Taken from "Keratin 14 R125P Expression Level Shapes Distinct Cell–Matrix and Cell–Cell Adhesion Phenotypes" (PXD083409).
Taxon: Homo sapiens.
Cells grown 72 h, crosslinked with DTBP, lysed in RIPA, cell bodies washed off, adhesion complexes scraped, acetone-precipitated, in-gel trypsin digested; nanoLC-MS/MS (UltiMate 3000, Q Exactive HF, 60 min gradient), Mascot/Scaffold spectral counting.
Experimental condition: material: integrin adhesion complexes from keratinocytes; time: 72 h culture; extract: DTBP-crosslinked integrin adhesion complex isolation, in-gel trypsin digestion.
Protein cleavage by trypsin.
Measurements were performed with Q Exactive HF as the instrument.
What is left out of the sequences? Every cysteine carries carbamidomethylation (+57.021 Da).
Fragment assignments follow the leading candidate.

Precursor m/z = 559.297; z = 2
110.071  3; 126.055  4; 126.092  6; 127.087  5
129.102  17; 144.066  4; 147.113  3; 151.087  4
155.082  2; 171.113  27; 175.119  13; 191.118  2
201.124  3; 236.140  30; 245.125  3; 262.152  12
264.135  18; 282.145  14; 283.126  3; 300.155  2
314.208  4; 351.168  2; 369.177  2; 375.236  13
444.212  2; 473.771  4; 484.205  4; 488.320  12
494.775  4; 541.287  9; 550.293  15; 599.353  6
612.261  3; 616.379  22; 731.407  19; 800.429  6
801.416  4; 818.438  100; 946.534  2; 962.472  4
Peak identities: 175.12 [y_1+ +R], 262.15 [y_2+ +S], 375.24 [y_3+ +L], 488.32 [y_4+ +L], 616.38 [y_5+ +Q], 731.41 [y_6+ +D], 818.44 [y_7+ +S], 946.53 [y_8+ +K], 473.77 [y_8++], 300.16 [b_2+ +[Acetyl]-EK], 245.13 [y_2-NH3+], 599.35 [y_5-NH3+], 800.43 [y_7-H2O+], 801.42 [y_7-NH3+], 282.15 [b_2-H2O+], 369.18 [b_3-H2O+], 484.21 [b_4-H2O+], 612.26 [b_5-H2O+], 144.07 [a_1+], 550.29 [precursor-H2O++], 201.12 [internal LS], 314.21 [internal LLS], 444.21 [internal SDQL]
Ranking:
* [Acetyl]-EKSDQLLSR | high
Elemental formula: C46H80N14O18
Calculated mass: 1116.5775 Da
Share of listed intensity explained: 65%
Protein: Laminin subunit gamma-2 (LAMC2, Q13753)
Protein positions: 918-926
Organism: Homo sapiens
Observed mass: 1116.579 Da